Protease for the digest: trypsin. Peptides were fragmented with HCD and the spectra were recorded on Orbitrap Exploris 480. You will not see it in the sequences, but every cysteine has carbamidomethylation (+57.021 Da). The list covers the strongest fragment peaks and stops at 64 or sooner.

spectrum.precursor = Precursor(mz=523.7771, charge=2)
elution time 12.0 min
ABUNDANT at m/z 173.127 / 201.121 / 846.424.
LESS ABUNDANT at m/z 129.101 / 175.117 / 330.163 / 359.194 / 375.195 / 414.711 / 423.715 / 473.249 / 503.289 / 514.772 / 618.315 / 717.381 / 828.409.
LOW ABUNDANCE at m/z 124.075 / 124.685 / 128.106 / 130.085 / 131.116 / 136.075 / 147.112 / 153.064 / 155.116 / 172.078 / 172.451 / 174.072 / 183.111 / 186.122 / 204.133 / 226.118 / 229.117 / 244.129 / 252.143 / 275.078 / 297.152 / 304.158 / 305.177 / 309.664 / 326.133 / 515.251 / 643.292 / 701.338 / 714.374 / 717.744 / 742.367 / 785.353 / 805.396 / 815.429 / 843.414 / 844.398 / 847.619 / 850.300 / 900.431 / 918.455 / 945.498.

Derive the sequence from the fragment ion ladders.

The precursor, m/z 523.7771 with charge state 2+, has neutral mass 1045.540 Da.

y ladder from the C-terminus, baseline water + proton = 19.018:
y1 175.117: +156.099 = R
y2 304.158: +129.041 = E
y3 375.195: +71.037 = A
y4 503.289: +128.094 = K
y5 618.315: +115.026 = D
y6 717.381: +99.066 = V
y7 846.424: +129.043 = E
y8 945.498: +99.074 = V
Spacing between the final y ion and MH+: 101.05 = T

b series from the N-terminal end, starting value H+ (1.007):
b2 201.121: +200.114 = tentatively L/I + S, or T + V, order unknown
b3 330.163: +129.042 = E

This spectrum was matched to TVEVDKAER, which has a computed mass of 1045.540 Da.

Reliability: 0.99
What each peak is: y1 (175.12), y2 (304.16), y3 (375.20), y4 (503.29), y5 (618.32), y5^2 (309.66), y6 (717.38), y6^2 (359.19), y7 (846.42), y7^2 (423.72), y8 (945.50), y8^2 (473.25), b2 (201.12), b3 (330.16), y7-18 (828.41), y7-18^2 (414.71), b2-18 (183.11), a2 (173.13), precursor-18^2 (514.77), int. VE (229.12), int. DK (244.13)